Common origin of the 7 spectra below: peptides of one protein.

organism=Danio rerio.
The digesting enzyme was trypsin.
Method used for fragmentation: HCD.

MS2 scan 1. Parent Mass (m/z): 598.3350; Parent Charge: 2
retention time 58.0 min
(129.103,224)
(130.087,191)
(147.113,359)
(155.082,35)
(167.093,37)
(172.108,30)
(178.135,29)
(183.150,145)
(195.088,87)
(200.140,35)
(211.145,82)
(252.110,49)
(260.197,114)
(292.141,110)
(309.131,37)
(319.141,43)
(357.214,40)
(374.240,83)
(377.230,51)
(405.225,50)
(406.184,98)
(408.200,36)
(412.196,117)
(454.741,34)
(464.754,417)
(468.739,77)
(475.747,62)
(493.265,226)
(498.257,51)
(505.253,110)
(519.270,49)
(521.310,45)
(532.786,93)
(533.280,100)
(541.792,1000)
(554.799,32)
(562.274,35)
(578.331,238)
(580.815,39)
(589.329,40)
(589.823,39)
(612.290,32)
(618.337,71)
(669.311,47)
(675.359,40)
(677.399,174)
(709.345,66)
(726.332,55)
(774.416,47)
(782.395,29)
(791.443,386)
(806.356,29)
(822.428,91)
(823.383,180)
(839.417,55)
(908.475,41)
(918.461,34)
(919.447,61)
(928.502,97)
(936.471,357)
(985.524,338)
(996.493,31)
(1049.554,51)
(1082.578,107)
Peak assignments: 147.11 y_1 +K | 260.20 y_2 +I | 374.24 y_3 +N | 521.31 y_4 +F | 578.33 y_5 +G | 677.40 y_6 +V | 791.44 y_7 +N | 928.50 y_8 +H | 464.75 y_8 2+ | 985.52 y_9 +G | 493.27 y_9 2+ | 1082.58 y_10 +P | 541.79 y_10 2+ | 211.15 b_2 +LP | 405.23 b_4 +GH | 519.27 b_5 +N | 618.34 b_6 +V | 675.36 b_7 +G | 822.43 b_8 +F | 936.47 b_9 +N | 468.74 b_9 2+ | 1049.55 b_10 +I | 129.10 y_1-H2O | 130.09 y_1-NH3 | 357.21 y_3-NH3 | 774.42 y_7-NH3 | 533.28 y_10-NH3 2+ | 918.46 b_9-H2O | 919.45 b_9-NH3 | 183.15 a_2 | 377.23 a_4 | 908.48 a_9 | 589.33 precursor-H2O 2+ | 589.82 precursor-NH3 2+ | 155.08 int. PG | 167.09 int. GH-CO | 195.09 int. GH | 252.11 int. HN | 292.14 int. PGH | 309.13 int. GHN | 319.14 int. GFN | 406.18 int. PGHN | 408.20 int. GHNV | 505.25 int. PGHNV | 562.27 int. PGHNVG
Call: LPGHNVGFNIK
Probability correct: 99%

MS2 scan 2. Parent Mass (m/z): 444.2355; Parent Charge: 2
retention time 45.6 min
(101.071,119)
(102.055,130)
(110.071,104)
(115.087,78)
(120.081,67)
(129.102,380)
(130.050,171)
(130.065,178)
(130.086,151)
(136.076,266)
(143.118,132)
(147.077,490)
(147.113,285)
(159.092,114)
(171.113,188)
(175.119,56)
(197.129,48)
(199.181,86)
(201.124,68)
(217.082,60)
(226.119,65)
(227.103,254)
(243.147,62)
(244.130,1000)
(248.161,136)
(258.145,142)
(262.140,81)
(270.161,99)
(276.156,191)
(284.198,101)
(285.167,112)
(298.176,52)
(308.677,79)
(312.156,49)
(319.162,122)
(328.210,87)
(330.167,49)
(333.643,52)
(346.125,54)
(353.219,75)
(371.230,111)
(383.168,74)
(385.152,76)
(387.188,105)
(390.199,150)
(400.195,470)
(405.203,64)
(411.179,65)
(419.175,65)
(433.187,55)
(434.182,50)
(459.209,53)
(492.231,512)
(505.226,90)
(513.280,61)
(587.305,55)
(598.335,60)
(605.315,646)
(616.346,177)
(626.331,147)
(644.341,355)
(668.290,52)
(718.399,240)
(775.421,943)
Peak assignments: 147.08 y_1 +Q | 244.13 y_2 +P | 371.23 b_3 +KLE | 644.34 b_5 +SW | 130.05 y_1-NH3 | 226.12 y_2-H2O | 227.10 y_2-NH3 | 353.22 b_3-H2O | 626.33 b_5-H2O | 616.35 a_5 | 312.16 int. LES-H2O | 330.17 int. LES | 101.07 imm Q | 102.06 imm E | 159.09 imm W
Call: KLESWPQ
Probability correct: 85%

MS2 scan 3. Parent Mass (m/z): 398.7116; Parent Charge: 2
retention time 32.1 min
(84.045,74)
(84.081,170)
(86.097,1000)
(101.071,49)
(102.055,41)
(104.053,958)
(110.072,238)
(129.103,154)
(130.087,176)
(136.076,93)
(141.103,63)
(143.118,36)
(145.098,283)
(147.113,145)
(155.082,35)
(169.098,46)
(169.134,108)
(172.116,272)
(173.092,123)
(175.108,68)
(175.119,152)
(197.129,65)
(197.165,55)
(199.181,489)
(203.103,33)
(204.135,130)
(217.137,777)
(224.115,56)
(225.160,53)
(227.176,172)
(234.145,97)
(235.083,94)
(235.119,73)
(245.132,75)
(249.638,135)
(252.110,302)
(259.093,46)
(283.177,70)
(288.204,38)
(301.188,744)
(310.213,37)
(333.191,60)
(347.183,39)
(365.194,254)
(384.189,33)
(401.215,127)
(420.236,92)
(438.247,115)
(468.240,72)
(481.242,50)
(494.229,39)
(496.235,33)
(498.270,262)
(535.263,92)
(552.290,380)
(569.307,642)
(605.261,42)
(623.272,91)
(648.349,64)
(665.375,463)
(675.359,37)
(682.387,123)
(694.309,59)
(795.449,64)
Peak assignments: 147.11 y_1 +K | 204.14 y_2 +G | 301.19 y_3 +P | 438.25 y_4 +H | 552.29 y_5 +N | 665.38 y_6 +L | 333.19 y_6 2+ | 245.13 b_2 +ML | 496.24 b_4 +NH | 129.10 y_1-H2O | 130.09 y_1-NH3 | 283.18 y_3-H2O | 420.24 y_4-H2O | 535.26 y_5-NH3 | 648.35 y_6-NH3 | 217.14 a_2 | 468.24 a_4 | 155.08 int. PG | 224.12 int. NH-CO | 235.12 int. HP | 252.11 int. NH | 365.19 int. LNH | 84.08 imm K-NH3 | 86.10 imm L/I | 104.05 imm M | 110.07 imm H
Call: MLNHPGK
Probability correct: 99%

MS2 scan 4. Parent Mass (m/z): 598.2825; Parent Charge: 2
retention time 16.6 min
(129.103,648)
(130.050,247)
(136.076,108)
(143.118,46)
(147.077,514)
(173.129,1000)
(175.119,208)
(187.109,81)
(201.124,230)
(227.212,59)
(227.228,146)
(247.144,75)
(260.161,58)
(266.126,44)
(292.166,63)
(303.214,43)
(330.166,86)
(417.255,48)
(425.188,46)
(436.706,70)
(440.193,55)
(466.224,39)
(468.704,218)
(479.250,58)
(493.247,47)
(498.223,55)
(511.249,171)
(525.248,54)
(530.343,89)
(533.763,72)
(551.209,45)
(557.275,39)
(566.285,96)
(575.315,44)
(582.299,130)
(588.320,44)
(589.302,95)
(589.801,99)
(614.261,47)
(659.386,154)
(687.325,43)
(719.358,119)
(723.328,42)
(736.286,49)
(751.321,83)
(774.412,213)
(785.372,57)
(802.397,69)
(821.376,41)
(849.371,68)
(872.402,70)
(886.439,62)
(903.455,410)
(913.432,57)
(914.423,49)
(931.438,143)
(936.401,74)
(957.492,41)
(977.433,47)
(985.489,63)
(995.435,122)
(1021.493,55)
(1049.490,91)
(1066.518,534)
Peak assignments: 147.08 y_1 +Q | 260.16 y_2 +L | 582.30 y_5 +HQG | 719.36 y_6 +H | 995.44 y_8 +EM[Oxidation] | 498.22 y_8 2+ | 201.12 b_2 +SI | 330.17 b_3 +E | 614.26 b_5 +M[Oxidation]H | 751.32 b_6 +H | 440.19 b_7 2+ +Q | 936.40 b_8 +G | 468.70 b_8 2+ | 1049.49 b_9 +L | 525.25 b_9 2+ | 130.05 y_1-NH3 | 802.40 y_7-CH4SO | 849.37 y_7-NH3 | 425.19 y_7-NH3 2+ | 931.44 y_8-CH4SO | 977.43 y_8-H2O | 466.22 y_8-CH4SO 2+ | 687.33 b_6-CH4SO | 872.40 b_8-CH4SO | 985.49 b_9-CH4SO | 173.13 a_2 | 723.33 a_6 | 1021.49 a_9 | 566.29 precursor-CH4SO 2+ | 266.13 int. HQ
Call: SIEM[Oxidation]HHQGLQ
Probability correct: 99%

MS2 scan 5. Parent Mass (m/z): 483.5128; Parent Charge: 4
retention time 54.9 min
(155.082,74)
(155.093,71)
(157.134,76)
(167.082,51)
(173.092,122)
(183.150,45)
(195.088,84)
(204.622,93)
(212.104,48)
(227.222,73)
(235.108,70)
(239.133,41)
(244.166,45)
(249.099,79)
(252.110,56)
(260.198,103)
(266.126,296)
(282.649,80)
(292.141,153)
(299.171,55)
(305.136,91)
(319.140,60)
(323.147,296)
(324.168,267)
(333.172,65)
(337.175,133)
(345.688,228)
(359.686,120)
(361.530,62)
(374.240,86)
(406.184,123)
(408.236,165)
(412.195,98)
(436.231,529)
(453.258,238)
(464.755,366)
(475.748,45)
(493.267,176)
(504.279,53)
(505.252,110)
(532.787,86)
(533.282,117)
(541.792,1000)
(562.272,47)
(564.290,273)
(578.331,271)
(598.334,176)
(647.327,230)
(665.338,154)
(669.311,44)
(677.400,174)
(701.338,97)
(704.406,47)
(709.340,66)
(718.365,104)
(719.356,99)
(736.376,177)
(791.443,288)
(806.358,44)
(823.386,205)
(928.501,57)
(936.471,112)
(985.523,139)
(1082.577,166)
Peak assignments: 260.20 y_2 +IK | 374.24 y_3 +N | 578.33 y_5 +GF | 677.40 y_6 +V | 791.44 y_7 +N | 928.50 y_8 +H | 464.76 y_8 2+ | 985.52 y_9 +G | 493.27 y_9 2+ | 1082.58 y_10 +P | 541.79 y_10 2+ | 361.53 y_10 3+ | 598.33 y_11 2+ +L | 266.13 b_2 +HQ | 323.15 b_3 +G | 436.23 b_4 +L | 564.29 b_5 +Q | 282.65 b_5 2+ | 665.34 b_6 +T | 333.17 b_6 2+ | 736.38 b_7 +A | 504.28 y_4-NH3 | 533.28 y_10-NH3 2+ | 249.10 b_2-NH3 | 305.14 b_3-H2O | 647.33 b_6-H2O | 324.17 b_6-H2O 2+ | 718.37 b_7-H2O | 719.36 b_7-NH3 | 359.69 b_7-H2O 2+ | 408.24 a_4 | 155.08 int. PG | 173.09 int. TA | 195.09 int. GH | 252.11 int. HN | 292.14 int. PGH | 299.17 int. QGL | 319.14 int. GFN | 406.18 int. PGHN | 505.25 int. PGHNV | 562.27 int. PGHNVG
Call: HQGLQTALPGHNVGFNIK
Probability correct: 99%

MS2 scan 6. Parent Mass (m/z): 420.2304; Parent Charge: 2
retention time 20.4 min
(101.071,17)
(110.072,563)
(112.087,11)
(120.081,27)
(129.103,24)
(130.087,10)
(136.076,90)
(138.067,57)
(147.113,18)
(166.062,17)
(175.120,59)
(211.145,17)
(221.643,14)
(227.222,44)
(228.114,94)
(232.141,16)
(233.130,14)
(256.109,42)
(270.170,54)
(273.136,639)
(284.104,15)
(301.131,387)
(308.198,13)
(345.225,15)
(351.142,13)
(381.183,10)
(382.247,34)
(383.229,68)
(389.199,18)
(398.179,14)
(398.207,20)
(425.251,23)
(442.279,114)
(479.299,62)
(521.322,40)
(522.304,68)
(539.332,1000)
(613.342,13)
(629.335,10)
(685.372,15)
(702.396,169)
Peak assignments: 175.12 y_1 +R | 232.14 y_2 +G | 345.23 y_3 +L | 442.28 y_4 +P | 221.64 y_4 2+ | 539.33 y_5 +P | 270.17 y_5 2+ | 702.40 y_6 +Y | 301.13 b_2 +HY | 398.18 b_3 +P | 425.25 y_4-NH3 | 522.30 y_5-NH3 | 685.37 y_6-NH3 | 273.14 a_2 | 211.15 int. PL | 308.20 int. PPL | 110.07 imm H | 112.09 imm R-NH3 | 136.08 imm Y
Call: HYPPLGR
Probability correct: 99%

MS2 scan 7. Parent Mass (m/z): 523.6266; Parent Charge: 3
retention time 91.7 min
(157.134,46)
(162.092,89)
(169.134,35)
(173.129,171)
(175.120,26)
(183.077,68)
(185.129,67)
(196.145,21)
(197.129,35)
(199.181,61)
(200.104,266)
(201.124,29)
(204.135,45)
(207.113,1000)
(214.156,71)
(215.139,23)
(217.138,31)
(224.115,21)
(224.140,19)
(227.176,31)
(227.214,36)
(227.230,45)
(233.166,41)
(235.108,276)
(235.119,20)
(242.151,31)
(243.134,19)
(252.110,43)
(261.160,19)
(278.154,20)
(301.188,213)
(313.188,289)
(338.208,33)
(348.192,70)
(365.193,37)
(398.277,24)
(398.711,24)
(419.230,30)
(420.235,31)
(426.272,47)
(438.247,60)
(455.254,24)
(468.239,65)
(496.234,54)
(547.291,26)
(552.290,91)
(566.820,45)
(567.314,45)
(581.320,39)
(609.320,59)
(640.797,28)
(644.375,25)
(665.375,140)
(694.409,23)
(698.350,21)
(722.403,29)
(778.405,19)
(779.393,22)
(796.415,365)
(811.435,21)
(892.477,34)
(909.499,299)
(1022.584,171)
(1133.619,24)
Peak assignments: 204.14 y_2 +GK | 301.19 y_3 +P | 438.25 y_4 +H | 552.29 y_5 +N | 665.38 y_6 +L | 796.42 y_7 +M | 398.71 y_7 2+ | 909.50 y_8 +I | 455.25 y_8 2+ | 1022.58 y_9 +I | 235.11 b_2 +SF | 348.19 b_3 +I | 419.23 b_4 +A | 547.29 b_5 +Q | 420.24 y_4-H2O | 779.39 y_7-NH3 | 892.48 y_8-NH3 | 1133.62 y_10-NH3 | 567.31 y_10-NH3 2+ | 207.11 a_2 | 157.13 int. IA-CO | 185.13 int. IA | 199.18 int. II-CO | 200.10 int. AQ | 214.16 int. QI-CO | 224.12 int. NH-CO | 227.18 int. II | 233.17 int. FI-CO | 235.12 int. HP | 242.15 int. QI | 252.11 int. NH | 261.16 int. FI | 313.19 int. IAQ | 365.19 int. LNH | 426.27 int. IAQI | 496.23 int. MLNH
Call: SFIAQIIMLNHPGK
Probability correct: 99%

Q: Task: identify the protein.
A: Elongation factor 1-alpha (eef1a1l3, Q7ZWA1).

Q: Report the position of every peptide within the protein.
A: SIEMHHQGLQ (316-325), HQGLQTALPGHNVGFNIK (321-338), LPGHNVGFNIK (328-338), SFIAQIIMLNHPGK (364-377), MLNHPGK (371-377), KLESWPQ (411-417), HYPPLGR (442-448).

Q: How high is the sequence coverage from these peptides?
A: 51 of its 483 residues (11%).